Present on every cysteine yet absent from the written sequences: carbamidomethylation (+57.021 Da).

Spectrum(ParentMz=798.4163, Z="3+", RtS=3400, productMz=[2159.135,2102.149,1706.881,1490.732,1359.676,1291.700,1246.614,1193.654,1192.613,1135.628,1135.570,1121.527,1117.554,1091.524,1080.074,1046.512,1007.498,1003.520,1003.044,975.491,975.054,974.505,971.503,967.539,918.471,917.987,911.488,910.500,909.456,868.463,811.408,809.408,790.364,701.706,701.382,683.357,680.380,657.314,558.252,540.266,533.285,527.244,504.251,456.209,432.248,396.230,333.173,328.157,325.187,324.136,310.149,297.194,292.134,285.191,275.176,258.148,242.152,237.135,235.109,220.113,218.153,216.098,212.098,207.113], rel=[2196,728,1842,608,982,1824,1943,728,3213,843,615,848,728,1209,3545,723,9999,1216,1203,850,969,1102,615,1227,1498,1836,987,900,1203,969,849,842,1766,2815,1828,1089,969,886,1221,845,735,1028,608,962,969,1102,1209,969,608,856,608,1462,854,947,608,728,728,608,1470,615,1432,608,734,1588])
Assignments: 218.153 -> y2, 333.173 -> y3, 432.248 -> y4, 533.285 -> y5, 809.408 -> y7, 1007.498 -> y9, 504.251 -> y9 2+, 1192.613 -> y11, 1291.700 -> y12, 1706.881 -> y17, 917.987 -> y18 2+, 974.505 -> y19 2+, 1003.044 -> y20 2+, 2102.149 -> y21, 701.382 -> y21 3+, 2159.135 -> y22, 1080.074 -> y22 2+, 235.109 -> b2, 292.134 -> b3, 258.148 -> y5-H2O 2+, 909.456 -> y18-NH3 2+, 207.113 -> a2, 216.098 -> int QS, 242.152 -> int LQ, 285.191 -> int VGK, 325.187 -> int GPGL
Putative peptide: AYGPGLQSSGLAVGKPTEFTVDAK
Conf.: 0.99
Mods: none | Precursor mass error: -0.2 ppm | Matched intensity: 53% | Backbone bonds with an ion: 14 of 23 | Neutral mass: 2392.227 Da | Residues the ladder does not order: A1-Y2, S8-A12, G14-K15, P16-T17, E18-F19, A23-K24

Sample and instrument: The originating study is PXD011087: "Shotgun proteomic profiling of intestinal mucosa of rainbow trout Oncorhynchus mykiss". The sample analysed here came from Oncorhynchus mykiss. Experimental condition: material: posterior intestinal mucosa; treatment: Yersinia ruckeri biotype 2 (A7959-11) bath exposure; time: 3 days post exposure; extract: FASP tryptic digest. The sample was digested using trypsin. These spectra were measured on TripleTOF 5600.